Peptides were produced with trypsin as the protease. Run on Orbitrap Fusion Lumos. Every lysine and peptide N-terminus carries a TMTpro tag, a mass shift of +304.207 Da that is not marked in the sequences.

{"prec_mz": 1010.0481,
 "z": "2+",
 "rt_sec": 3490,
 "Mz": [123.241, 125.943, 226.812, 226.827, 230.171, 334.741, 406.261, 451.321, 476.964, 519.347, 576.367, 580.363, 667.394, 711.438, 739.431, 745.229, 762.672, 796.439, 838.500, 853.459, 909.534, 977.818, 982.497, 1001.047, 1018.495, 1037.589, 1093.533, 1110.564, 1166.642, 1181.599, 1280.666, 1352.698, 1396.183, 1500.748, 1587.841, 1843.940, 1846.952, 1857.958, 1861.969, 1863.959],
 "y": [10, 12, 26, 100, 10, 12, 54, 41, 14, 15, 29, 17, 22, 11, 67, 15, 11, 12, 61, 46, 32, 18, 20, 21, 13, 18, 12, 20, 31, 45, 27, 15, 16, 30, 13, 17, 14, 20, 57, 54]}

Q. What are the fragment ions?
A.
451.321 y1 +K
580.363 y2 +E
667.394 y3 +S
796.439 y4 +E
853.459 y5 +G
982.497 y6 +E
1110.564 y7 +Q
1181.599 y8 +A
1280.666 y9 +V
1500.748 y11 +GY
406.261 b1 +T
519.347 b2 +L
576.367 b3 +G
739.431 b4 +Y
838.500 b5 +V
909.534 b6 +A
1037.589 b7 +Q
1166.642 b8 +E
1352.698 b10 +GE
1093.533 y7-NH3
711.438 a4
1001.047 precursor-H2O 2+

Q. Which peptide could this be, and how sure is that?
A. TLGYVAQEGESEK
Estimated confidence: near certain, 99%